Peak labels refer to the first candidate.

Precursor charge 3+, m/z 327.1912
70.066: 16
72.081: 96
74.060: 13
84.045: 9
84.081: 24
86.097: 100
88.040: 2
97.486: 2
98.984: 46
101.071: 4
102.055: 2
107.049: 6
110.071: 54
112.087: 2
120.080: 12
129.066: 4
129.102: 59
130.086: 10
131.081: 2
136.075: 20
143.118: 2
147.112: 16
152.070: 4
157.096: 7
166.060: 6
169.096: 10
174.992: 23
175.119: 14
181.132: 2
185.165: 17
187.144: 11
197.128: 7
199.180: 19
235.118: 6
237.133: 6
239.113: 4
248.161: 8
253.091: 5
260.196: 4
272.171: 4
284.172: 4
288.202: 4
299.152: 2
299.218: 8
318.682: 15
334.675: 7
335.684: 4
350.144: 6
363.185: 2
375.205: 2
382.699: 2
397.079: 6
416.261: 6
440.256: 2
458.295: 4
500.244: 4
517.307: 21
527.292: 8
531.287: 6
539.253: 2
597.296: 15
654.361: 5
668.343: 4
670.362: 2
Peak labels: P immonium at 70.066, V immonium at 72.081, y1^2 at 74.060, K-NH3 immonium at 84.081, L/I immonium at 86.097, D immonium at 88.040, H immonium at 110.071, a2 at 129.102, y1-NH3 at 130.086, y1 at 147.112, b2 at 157.096, internal PH at 235.118, y2 at 248.161, internal HD at 253.091, y5^2 at 299.152, internal PHD at 350.144, y3 at 363.185, y4 at 500.244, y5 at 597.296
Leading candidate: GVILPHDTK
How sure: 99%
Modified residues: none
Intensity explained: 56%
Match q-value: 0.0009
Protein match: Mitochondrial inner membrane i-AAA protease supercomplex subunit MGR1 (MGR1, P25573)
Residues whose order the peaks leave open: G1-V2

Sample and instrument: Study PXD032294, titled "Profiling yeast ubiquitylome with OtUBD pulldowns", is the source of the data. Species of origin: Saccharomyces cerevisiae. Peptides were produced with trypsin as the protease. Spectrometer: Q Exactive.